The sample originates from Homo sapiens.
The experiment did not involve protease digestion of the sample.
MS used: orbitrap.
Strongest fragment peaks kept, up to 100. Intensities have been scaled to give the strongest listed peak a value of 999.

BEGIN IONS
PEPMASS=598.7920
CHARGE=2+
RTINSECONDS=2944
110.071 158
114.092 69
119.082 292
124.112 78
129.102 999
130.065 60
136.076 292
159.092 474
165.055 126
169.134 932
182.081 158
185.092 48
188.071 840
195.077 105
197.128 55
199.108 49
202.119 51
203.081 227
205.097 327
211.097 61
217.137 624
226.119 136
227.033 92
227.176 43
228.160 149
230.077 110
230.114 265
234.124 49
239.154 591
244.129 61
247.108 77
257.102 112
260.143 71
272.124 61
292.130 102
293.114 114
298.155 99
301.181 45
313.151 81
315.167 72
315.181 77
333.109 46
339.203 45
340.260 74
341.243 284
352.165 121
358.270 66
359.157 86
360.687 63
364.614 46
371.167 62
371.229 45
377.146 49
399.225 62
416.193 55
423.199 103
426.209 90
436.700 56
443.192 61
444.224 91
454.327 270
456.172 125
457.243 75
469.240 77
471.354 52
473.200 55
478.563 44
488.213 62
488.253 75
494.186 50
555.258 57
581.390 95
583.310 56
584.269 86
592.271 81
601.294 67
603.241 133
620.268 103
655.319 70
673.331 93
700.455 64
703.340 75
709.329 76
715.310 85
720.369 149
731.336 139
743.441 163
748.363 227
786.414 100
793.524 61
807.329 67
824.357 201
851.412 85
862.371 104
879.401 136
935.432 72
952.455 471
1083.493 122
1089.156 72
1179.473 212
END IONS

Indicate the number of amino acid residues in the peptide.
The peptide is 9 residues long.

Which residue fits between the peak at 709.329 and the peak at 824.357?
Peak-to-peak difference 115.028; matches aspartate (D), residue mass 115.027.

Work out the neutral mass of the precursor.
(m/z − 1.00728) × 2 = 1195.569 Da.

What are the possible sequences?
IMKDKDNFW
Chance of being right: 99%

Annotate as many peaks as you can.
205.097: y1; 352.165: y2; 709.329: y5; 824.357: y6; 952.455: y7; 1083.493: y8; 488.253: b4; 807.329: y6-NH3; 935.432: y7-NH3; 217.137: a2; 159.092: immonium W

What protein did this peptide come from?
Actin-related protein 2 (ACTR2, P61160), residues 364 to 372.

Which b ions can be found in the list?
b4.